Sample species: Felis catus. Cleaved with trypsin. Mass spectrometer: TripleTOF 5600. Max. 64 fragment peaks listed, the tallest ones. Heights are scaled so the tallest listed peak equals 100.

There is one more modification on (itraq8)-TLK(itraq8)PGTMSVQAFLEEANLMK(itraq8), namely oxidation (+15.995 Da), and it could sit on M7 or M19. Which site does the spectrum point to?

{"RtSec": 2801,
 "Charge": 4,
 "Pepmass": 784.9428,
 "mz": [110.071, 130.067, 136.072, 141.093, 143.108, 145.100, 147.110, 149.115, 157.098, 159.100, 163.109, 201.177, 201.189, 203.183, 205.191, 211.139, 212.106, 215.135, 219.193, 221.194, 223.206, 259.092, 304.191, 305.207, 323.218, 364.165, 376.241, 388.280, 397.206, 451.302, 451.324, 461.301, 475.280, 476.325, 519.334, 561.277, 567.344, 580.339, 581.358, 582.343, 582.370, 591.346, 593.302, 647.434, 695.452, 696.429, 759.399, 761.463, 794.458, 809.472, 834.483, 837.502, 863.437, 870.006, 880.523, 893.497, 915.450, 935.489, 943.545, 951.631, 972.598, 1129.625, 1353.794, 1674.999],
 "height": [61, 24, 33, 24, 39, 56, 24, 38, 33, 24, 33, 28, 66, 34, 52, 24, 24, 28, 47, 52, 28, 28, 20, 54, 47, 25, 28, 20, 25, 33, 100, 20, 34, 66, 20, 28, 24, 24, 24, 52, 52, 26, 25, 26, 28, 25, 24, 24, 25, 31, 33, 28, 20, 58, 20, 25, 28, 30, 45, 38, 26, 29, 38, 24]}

M7 is the site: (itraq8)-TLK(itraq8)PGTM(ox)SVQAFLEEANLMK(itraq8). The site that agrees with y2 at 582.370, b11++ at 870.006 and b12++ at 943.545 is M7 and not M19.

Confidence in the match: 98%
Fragment annotation: [(451.324, "y1"), (582.370, "y2"), (695.452, "y3"), (809.472, "y4"), (880.523, "y5"), (519.334, "b2"), (951.631, "b3"), (476.325, "b3++"), (1353.794, "b7"), (834.483, "b10++"), (870.006, "b11++"), (943.545, "b12++"), (761.463, "b9-H2O++"), (1674.999, "b11-CH4SO")]